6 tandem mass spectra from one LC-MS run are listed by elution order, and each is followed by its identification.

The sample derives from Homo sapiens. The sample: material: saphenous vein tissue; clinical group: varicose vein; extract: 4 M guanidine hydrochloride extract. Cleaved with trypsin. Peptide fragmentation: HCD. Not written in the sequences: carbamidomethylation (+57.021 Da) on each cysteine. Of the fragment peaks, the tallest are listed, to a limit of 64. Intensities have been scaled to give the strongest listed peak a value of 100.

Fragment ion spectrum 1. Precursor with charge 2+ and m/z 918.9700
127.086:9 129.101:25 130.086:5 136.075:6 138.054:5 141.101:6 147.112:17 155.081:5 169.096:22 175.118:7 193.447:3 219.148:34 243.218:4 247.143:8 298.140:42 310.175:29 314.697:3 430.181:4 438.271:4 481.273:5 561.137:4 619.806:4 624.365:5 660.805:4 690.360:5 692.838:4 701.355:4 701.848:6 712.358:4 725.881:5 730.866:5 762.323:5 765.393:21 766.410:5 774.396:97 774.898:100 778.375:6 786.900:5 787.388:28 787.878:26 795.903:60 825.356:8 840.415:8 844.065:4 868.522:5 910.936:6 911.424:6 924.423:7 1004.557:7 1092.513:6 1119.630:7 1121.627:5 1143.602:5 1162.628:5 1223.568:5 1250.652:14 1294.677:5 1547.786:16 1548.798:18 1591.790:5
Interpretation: [Carbamyl]-FVPAEMGTHTVSVKYK, very strong
Modified residues: carbamylation on the N-terminus; Chemical formula: C83H129N21O24S; Order not fixed by the main ion series: F1-V2, G7-T8, H9-V11, S12-V13
Ions assigned:
129.101 → y1-H2O
130.086 → y1-NH3
136.075 → immonium Y
147.112 → y1
298.140 → internal PAE
310.175 → y2
438.271 → y3
481.273 → y8^2+
624.365 → y5
690.360 → y12^2+
725.881 → y13^2+
765.393 → y14-H2O^2+
774.396 → y14^2+
774.898 → y14^2+ 13C
1119.630 → y10
1250.652 → y11
1547.786 → y14
1548.798 → y14 13C

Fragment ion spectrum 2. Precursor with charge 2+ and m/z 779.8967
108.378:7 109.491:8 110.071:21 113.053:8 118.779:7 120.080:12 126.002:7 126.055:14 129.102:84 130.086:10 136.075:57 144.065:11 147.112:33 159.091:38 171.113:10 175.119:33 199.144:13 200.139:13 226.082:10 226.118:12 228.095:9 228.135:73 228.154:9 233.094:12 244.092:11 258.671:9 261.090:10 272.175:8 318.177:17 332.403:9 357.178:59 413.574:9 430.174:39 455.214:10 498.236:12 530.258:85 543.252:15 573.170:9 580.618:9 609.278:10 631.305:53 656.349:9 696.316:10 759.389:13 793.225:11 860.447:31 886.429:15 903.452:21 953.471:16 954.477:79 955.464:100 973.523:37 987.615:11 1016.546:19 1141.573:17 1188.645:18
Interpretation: INEWLTK[Carbamyl]TPDGNK, very strong
Modified residues: carbamylation on K7; Chemical formula: C68H107N19O23; Order not fixed by the main ion series: I1-N2, T6-K7, P9-D10, G11-N12
Ions assigned:
129.102 → y1-H2O
130.086 → y1-NH3
147.112 → y1
159.091 → immonium W
200.139 → a2
228.135 → b2
318.177 → y3
357.178 → b3
430.174 → internal NEW
530.258 → y5
543.252 → b4
631.305 → y6
656.349 → b5
886.429 → y8-NH3
903.452 → y8
1016.546 → y9

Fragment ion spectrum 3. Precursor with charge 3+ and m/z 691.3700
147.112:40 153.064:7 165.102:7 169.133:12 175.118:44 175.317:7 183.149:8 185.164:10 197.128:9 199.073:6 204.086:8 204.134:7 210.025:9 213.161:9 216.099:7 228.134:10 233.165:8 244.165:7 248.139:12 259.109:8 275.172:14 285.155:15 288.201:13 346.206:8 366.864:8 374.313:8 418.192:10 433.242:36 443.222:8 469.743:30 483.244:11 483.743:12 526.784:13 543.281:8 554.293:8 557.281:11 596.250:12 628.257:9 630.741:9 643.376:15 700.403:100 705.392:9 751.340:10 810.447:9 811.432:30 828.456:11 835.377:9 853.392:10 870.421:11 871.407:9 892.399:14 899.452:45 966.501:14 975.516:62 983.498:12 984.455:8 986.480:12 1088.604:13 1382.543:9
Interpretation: QFHAEKEIIFQGPISAAGK at M+1, strong
Modified residues: none; Chemical formula: C95H147N25O27; Order not fixed by the main ion series: Q1-E7, P13-I14
Ions assigned:
147.112 → y1
204.134 → y2
248.139 → a2
259.109 → b2-NH3
275.172 → y3
346.206 → y4
433.242 → y5
483.244 → b8-H2O^2+
483.743 → b8-NH3^2+
596.250 → b5-NH3
643.376 → y7
700.403 → y8
810.447 → y9-H2O
811.432 → y9-NH3
828.456 → y9
853.392 → b7-NH3
870.421 → b7
975.516 → y10
983.498 → b8
1088.604 → y11

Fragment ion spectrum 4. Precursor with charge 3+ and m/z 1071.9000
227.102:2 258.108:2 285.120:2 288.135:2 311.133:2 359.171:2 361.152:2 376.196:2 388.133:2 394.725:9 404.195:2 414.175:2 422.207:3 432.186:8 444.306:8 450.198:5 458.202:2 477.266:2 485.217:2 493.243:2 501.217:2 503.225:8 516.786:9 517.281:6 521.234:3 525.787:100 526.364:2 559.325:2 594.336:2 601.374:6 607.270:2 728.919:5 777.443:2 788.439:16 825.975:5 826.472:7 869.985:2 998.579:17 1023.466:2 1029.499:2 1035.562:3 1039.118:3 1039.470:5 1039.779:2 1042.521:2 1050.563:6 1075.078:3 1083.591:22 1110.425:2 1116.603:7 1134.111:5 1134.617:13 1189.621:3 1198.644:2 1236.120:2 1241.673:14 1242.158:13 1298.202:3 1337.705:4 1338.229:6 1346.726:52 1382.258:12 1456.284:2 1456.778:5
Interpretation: ASGSFAPISQTPPSFSPPPPLVPPAPEDLRR at M+1, strong
Modified residues: none; Chemical formula: C147H226N38O43; Order not fixed by the main ion series: A1-F5, S9-Q10, P12-S16, P19-V22, P24-E27, L29-R31
Ions assigned:
227.102 → internal PE
285.120 → b4-H2O
422.207 → a5
432.186 → b5-H2O
444.306 → y3
450.198 → b5
477.266 → y8^2+
493.243 → a6
503.225 → b6-H2O
516.786 → y9-H2O^2+
517.281 → y9-NH3^2+
521.234 → b6
525.787 → y9^2+
559.325 → y4
601.374 → internal PPPPLV
607.270 → internal PPAPED
728.919 → y13^2+
777.443 → y14^2+
825.975 → y15^2+
826.472 → y15^2+ 13C
1029.499 → b11-H2O
1050.563 → y9
1075.078 → y20-NH3^2+
1083.591 → y20^2+
1134.111 → y21^2+
1134.617 → y21^2+ 13C
1189.621 → y22-NH3^2+
1241.673 → y23^2+
1298.202 → y24^2+
1337.705 → y25-H2O^2+
1338.229 → y25-NH3^2+
1346.726 → y25^2+
1382.258 → y26^2+

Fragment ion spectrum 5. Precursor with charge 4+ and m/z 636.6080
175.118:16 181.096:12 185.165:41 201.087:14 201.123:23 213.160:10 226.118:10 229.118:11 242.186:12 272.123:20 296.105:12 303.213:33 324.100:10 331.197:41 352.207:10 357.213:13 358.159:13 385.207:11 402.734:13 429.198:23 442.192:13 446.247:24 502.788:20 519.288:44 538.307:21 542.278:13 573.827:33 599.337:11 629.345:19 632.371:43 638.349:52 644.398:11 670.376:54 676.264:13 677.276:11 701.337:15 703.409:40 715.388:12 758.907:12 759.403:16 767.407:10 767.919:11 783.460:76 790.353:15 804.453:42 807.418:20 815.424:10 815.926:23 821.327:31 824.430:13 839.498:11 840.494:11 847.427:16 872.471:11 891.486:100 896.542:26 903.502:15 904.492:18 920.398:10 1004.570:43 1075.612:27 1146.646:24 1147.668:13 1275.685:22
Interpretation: LKDLEALLNSK[Carbamyl]EAALSTALSEKR, very strong
Modified residues: carbamylation on K11; Chemical formula: C109H191N31O38; Order not fixed by the main ion series: L1-K2, L4-E5, S10-K11, S20-E21
Ions assigned:
175.118 → y1
201.087 → internal EA
201.123 → internal LS
229.118 → internal DL
242.186 → b2
272.123 → internal EAA
303.213 → y2
352.207 → y6^2+
357.213 → b3
358.159 → internal DLE
385.207 → internal EAAL
402.734 → y7^2+
429.198 → internal DLEA
446.247 → y8^2+
502.788 → y9^2+
519.288 → y4
538.307 → y10^2+
573.827 → y11^2+
599.337 → b5
629.345 → y12-H2O^2+
632.371 → y5
638.349 → y12^2+
670.376 → b6
703.409 → y6
715.388 → y13-NH3^2+
758.907 → y14-NH3^2+
759.403 → y14-NH3^2+ 13C
767.407 → y14^2+
783.460 → b7
804.453 → y7
815.424 → y15-H2O^2+
815.926 → y15-NH3^2+
824.430 → y15^2+
872.471 → y16-NH3^2+
891.486 → y8
896.542 → b8
1004.570 → y9
1075.612 → y10
1146.646 → y11
1275.685 → y12

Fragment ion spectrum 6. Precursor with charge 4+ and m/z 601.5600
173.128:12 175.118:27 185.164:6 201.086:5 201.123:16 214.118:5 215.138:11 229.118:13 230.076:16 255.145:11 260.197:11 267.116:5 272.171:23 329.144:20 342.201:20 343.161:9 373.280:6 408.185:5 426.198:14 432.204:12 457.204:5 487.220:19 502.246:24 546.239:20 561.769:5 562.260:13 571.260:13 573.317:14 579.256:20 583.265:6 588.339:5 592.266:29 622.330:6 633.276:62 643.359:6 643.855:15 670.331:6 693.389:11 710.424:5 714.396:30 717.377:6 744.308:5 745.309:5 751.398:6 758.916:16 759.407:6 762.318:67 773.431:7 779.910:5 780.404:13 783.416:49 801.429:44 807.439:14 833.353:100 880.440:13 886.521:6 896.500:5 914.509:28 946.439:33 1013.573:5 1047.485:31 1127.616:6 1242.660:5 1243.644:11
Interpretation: MRDVVLSIVNDLTIAESNCPR at M+1, strong
Modified residues: only the fixed ones; Chemical formula: C100H172N30O34S2; Order not fixed by the main ion series: M1-V4, V5-L6
Ions assigned:
173.128 → internal LS-CO
175.118 → y1
201.086 → internal AE
201.123 → internal LS
214.118 → internal VN
215.138 → internal LT
229.118 → internal DL
230.076 → internal ND
255.145 → y2-NH3
272.171 → y2
329.144 → internal VND
343.161 → internal NDL
432.204 → y3
502.246 → b4
546.239 → y4
633.276 → y5
714.396 → b6
744.308 → y6-H2O
745.309 → y6-H2O 13C
762.318 → y6
773.431 → a7
783.416 → b7-H2O
801.429 → b7
833.353 → y7
886.521 → a8
896.500 → b8-H2O
914.509 → b8
946.439 → y8
1013.573 → b9
1047.485 → y9
1127.616 → b10
1242.660 → b11